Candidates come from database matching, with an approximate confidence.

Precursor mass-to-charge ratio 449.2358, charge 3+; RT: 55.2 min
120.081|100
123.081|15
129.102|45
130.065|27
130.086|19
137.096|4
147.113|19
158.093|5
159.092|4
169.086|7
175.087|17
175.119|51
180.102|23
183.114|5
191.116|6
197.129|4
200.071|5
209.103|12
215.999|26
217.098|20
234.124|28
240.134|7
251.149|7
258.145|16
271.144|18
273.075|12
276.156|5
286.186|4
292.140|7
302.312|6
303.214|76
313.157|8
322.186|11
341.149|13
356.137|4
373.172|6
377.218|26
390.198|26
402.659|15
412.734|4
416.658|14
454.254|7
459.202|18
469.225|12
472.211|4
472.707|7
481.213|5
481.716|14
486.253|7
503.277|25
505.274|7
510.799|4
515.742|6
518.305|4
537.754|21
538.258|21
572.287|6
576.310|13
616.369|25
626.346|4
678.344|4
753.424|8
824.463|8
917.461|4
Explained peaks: 120.08 Imm-F, 129.10 y1-H2O, 130.09 y1-NH3, 147.11 y1, 234.12 a2, 258.15 y2-H2O, 276.16 y2, 322.19 int. AHL, 356.14 int. M[+15.9949]AH, 373.17 y3-NH3, 377.22 y6^2, 390.20 y3, 412.73 y7^2, 454.25 y8-CH4SO^2, 469.23 int. LM[+15.9949]AH, 486.25 y8^2, 503.28 y4, 616.37 y5, 753.42 y6, 824.46 y7
Matches: {"NFLM[+15.9949]AHLINEK": "99%"}
PTMs: oxidation on M4 | Formula: C60H96N16O17S | Error: -0.3 ppm | Termini: one end was not made by the enzyme | Residues the ladder does not order: N1-L3

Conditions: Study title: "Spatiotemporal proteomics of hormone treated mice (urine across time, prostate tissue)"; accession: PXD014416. This sample is of Mus musculus origin. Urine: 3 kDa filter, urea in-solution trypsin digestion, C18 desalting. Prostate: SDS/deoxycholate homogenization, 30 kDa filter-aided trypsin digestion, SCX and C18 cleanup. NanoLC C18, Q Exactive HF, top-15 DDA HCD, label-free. Digestion protease: trypsin. Ion dissociation was performed by HCD.